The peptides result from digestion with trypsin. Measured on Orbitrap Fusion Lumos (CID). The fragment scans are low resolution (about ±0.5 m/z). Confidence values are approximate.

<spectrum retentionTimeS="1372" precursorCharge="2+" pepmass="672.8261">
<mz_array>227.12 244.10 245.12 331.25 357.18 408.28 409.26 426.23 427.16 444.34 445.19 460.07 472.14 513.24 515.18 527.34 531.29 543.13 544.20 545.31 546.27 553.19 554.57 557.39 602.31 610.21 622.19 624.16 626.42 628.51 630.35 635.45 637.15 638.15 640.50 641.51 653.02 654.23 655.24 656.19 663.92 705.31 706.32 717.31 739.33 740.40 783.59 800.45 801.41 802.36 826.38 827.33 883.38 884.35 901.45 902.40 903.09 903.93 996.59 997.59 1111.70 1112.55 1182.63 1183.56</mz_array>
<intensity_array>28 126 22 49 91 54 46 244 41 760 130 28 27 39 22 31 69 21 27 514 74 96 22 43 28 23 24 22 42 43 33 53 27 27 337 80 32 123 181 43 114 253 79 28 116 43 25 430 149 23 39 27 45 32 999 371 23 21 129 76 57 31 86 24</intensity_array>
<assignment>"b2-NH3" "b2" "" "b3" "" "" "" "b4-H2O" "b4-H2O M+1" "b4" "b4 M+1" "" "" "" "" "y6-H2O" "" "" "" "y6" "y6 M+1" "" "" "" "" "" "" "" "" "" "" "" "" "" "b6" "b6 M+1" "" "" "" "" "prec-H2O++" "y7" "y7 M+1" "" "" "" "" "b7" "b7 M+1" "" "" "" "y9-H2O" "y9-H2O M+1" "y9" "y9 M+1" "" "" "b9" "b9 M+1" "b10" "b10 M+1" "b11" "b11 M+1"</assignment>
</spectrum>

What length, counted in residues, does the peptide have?
Residue count: 13.

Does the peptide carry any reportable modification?
Yes, namely carbamidomethylation on C7.

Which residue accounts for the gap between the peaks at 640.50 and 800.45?
The interval measures 159.95 and matches cysteine (C) with carbamidomethylation, residue mass 160.03.

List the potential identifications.
KDSLPVC[+57.0215]PVDASG
Probability: 99%

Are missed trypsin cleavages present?
1 altogether: after K1.

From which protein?
Isoleucine--tRNA ligase, cytoplasmic (IARS1, P41252), residues 344 to 356.

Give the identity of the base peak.
The identity of the m/z 901.45 peak is y9: the last 9 residues (PVCPVDASG), charge 1+.